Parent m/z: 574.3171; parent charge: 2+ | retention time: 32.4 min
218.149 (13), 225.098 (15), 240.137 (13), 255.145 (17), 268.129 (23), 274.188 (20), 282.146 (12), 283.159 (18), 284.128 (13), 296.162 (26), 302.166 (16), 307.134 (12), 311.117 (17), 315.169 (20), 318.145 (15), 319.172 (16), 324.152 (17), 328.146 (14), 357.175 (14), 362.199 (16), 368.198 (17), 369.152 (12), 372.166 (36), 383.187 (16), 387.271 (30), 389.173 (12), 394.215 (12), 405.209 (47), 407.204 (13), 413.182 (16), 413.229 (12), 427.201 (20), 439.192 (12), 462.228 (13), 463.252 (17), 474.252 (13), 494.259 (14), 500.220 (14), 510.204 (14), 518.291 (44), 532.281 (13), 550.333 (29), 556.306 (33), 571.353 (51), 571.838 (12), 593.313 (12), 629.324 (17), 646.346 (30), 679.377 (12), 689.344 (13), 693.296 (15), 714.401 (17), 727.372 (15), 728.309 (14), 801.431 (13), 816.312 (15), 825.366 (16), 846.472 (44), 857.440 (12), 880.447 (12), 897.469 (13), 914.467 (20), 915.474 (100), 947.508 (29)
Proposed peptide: SLTSLQLSGNK 98%
Chemical formula: C48H86N14O18
Precursor error: -4.2 ppm
Cleavages seen: 5 of 10
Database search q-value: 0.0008
Precursor neutral mass: 1146.620 Da
Residues the ladder does not order: S1-L2, S4-L5, S8-K11
Ion assignments:
b3: 302.166
y6-NH3 2+: 315.169
y4: 405.209
y9 2+: 474.252
y5: 518.291
y6-NH3: 629.324
y6: 646.346
y8: 846.472
y9: 947.508

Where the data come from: The biological source of the sample is Arabidopsis thaliana. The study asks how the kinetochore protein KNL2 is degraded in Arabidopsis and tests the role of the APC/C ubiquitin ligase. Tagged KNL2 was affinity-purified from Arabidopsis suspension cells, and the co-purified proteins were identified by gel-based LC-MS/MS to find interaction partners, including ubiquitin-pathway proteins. Sample conditions: extract: IgG bead affinity purification, in-gel tryptic digest. Proteolysis: trypsin. Spectrometer: maXis.